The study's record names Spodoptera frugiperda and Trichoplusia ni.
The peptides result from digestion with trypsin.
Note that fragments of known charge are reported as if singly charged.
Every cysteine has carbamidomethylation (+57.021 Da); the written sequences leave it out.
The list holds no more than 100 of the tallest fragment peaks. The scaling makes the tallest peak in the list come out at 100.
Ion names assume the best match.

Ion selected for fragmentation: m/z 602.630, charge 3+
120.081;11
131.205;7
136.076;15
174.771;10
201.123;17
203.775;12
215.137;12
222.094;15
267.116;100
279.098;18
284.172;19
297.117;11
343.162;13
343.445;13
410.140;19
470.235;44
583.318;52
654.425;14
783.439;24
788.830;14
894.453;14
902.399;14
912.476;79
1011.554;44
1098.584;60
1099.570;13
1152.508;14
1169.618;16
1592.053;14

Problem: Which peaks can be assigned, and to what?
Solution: imm Y 136.08, int(TV) 201.12, a(2) 267.12, int(YD) 279.10, y(2) 284.17, int(DLN) 343.16, b(3) 410.14, y(4) 470.24, y(5) 583.32, y(7) 783.44, y(8)-H2O 894.45, y(8) 912.48, y(9) 1011.55, y(10) 1098.58, y(11) 1169.62

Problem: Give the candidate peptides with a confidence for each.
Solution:
1. MYDLNASVETVLGEHK (confidence 99%)